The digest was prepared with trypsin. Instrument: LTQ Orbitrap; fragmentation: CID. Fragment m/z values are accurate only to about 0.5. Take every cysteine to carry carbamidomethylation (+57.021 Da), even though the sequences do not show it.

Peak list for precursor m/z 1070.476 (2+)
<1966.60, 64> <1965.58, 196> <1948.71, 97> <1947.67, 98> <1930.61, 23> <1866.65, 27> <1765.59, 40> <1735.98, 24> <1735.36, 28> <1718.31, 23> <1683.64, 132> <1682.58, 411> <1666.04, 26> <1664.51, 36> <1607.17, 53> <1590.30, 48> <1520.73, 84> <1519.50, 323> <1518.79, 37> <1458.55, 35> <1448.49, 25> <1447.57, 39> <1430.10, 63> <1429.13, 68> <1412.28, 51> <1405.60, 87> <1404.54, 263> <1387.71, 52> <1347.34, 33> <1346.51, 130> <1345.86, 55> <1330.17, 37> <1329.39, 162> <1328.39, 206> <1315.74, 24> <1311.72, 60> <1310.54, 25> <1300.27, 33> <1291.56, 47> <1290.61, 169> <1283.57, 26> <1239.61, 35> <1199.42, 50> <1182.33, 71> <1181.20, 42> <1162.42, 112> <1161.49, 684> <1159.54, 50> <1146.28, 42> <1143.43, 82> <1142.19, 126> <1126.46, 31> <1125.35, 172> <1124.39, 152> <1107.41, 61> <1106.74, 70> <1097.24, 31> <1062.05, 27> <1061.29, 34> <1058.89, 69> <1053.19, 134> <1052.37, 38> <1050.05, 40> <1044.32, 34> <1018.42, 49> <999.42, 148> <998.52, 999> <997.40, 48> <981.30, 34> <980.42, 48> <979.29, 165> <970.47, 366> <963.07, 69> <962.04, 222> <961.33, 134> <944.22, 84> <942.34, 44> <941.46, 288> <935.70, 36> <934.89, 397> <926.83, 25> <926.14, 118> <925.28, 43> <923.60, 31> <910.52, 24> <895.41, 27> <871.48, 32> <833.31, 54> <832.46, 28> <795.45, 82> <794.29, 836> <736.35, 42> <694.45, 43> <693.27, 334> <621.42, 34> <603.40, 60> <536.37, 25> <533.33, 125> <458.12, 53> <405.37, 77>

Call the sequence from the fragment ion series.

Charge 2+ and m/z 1070.476 put the neutral mass of the precursor at 2138.937 Da.

Beginning at water plus a proton (19.018), read the y ions from the C-terminus:
y 405.37: +386.35 = an unresolved gap
y 533.33: +127.96 = K/Q
y 693.27: +159.94 = C(+57.02)
y 794.29: +101.02 = T
y 941.46: +147.17 = F
y 998.52: +57.06 = G
y 1161.49: +162.97 = Y
y 1290.61: +129.12 = E
y 1404.54: +113.93 = N
y 1519.50: +114.96 = D
y 1682.58: +163.08 = Y
Step from the final y ion to the whole peptide (MH+): 457.36 = an unresolved gap

Stepping through the b ions from the N-terminus, beginning from a proton (1.007):
b 458.12: +457.11 = an unresolved gap
b 621.42: +163.30 = Y
b 736.35: +114.93 = D
b 979.29: +242.94 = a mass that would fit D + K/Q, or E + N, or G + W, or R + S
b 1142.19: +162.90 = Y
b 1199.42: +57.23 = G
b 1346.51: +147.09 = F
b 1447.57: +101.06 = T
b 1866.65: +419.08 = an unresolved gap
b 1965.58: +98.93 = V
From the final b ion to the whole peptide (MH+ minus water): 156.35 = R

Between the cleavages of b 1866.65 and y 405.37, by the precursor mass: 131.07 = M

These singly charged ions give only part of the sequence: <gap 457.11>YDNEYGFTC(K/Q)MVR.

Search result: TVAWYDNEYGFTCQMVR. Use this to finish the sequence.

457.11 Da is TVAW, whose residues add up to 457.233.
The whole peptide comes to 2138.919 Da, against 2138.937 measured.

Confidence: 99%
Peak annotations: 405.37 y3 | 458.12 b4 | 533.33 y4 | 603.40 b5-H2O | 621.42 b5 | 693.27 y5 | 694.45 y5+i | 736.35 b6 | 794.29 y6 | 795.45 y6+i | 833.31 b7-NH3 | 934.89 y14^2 | 941.46 y7 | 942.34 y7+i | 961.33 b8-H2O | 970.47 y15^2 | 979.29 b8 | 998.52 y8 | 999.42 y8+i | 1124.39 b9-H2O | 1125.35 b9-NH3 | 1126.46 b9-NH3+i | 1142.19 b9 | 1161.49 y9 | 1162.42 y9+i | 1182.33 b10-NH3 | 1199.42 b10 | 1290.61 y10 | 1291.56 y10+i | 1328.39 b11-H2O | 1329.39 b11-H2O+i | 1346.51 b11 | 1347.34 b11+i | 1404.54 y11 | 1405.60 y11+i | 1447.57 b12 | 1448.49 b12+i | 1519.50 y12 | 1682.58 y13 | 1683.64 y13+i | 1866.65 b15 | 1947.67 b16-H2O | 1965.58 b16 | 1966.60 b16+i